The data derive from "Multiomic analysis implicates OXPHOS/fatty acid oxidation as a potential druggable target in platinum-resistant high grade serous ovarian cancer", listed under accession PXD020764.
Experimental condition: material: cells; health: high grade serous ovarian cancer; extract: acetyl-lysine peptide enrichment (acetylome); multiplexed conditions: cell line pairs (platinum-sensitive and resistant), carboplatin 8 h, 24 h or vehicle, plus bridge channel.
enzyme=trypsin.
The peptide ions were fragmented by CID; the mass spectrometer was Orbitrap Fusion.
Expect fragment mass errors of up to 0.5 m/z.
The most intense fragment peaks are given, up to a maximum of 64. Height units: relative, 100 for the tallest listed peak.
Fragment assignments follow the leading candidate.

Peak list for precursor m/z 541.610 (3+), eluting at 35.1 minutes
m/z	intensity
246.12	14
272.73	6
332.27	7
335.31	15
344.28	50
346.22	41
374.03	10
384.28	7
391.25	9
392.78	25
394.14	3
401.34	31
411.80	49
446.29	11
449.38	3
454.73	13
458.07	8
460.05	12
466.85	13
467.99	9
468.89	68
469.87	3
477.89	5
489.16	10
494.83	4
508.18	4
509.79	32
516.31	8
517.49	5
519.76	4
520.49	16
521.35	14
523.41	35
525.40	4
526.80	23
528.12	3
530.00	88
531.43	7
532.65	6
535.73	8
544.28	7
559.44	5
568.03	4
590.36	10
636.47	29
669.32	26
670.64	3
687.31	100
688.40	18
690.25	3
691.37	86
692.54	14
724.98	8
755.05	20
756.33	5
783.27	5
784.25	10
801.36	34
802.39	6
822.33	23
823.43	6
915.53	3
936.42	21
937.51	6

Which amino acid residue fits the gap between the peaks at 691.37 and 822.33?
The peaks are 130.96 apart, matching methionine (M) with residue mass 131.04.

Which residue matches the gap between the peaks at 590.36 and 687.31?
The interval measures 96.95 and matches proline (P), residue mass 97.05.

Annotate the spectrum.
246.12 → y2 +AR
489.16 → y4 +DQ
590.36 → y5 +T
687.31 → y6 +P
344.28 → y6 2+
801.36 → y7 +N
401.34 → y7 2+
466.85 → y8 2+ +M
544.28 → b3 +[TMT6plex]-SGK[Acetyl]
272.73 → b3 2+
691.37 → b4 +F
822.33 → b5 +M
411.80 → b5 2+
936.42 → b6 +N
468.89 → b6 2+
724.98 → b11 2+
669.32 → y6-H2O
335.31 → y6-H2O 2+
346.22 → a2
516.31 → a3
535.73 → precursor-H2O 3+
688.40 → y6 13C
692.54 → b4 13C
802.39 → y7 13C
823.43 → b5 13C
937.51 → b6 13C

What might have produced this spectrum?
#1 [TMT6plex]-SGK[Acetyl]FMNPTDQAR (confidence 99%)

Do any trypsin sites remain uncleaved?
There are none.